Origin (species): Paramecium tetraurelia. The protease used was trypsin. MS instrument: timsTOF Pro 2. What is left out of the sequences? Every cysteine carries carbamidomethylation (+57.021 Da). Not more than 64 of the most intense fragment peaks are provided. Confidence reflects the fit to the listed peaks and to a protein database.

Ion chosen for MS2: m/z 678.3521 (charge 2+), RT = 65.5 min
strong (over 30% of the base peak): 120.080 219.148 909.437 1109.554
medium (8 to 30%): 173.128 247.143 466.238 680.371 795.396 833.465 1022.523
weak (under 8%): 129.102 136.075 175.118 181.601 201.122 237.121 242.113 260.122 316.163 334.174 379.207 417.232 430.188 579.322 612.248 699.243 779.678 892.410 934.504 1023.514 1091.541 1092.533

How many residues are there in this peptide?
It has 12 residues.

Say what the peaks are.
[(175.118, "y(1)+"), (379.207, "y(3)+"), (466.238, "y(4)+"), (579.322, "y(5)+"), (680.371, "y(6)+"), (795.396, "y(7)+"), (909.437, "y(8)+"), (1022.523, "y(9)+"), (1109.554, "y(10)+"), (247.143, "b(2)+"), (334.174, "b(3)+"), (892.410, "y(8)-NH3+"), (1091.541, "y(10)-H2O+"), (1092.533, "y(10)-NH3+"), (316.163, "b(3)-H2O+"), (219.148, "a(2)+"), (173.128, "internal SL-CO"), (201.122, "internal SL"), (430.188, "internal SLND"), (120.080, "imm. F")]

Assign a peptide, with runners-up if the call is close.
FVSLNDTISGFR [0.99]

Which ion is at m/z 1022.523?
Peak at m/z 1022.523, assigned y(9)+: the last 9 residues (LNDTISGFR), charge 1+.

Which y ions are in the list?
y1, y3, y4, y5, y6, y7, y8, y9 and y10.

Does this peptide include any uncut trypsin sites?
There are none.

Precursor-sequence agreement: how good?
Calculated m/z: 678.3513; error: +1.1 ppm.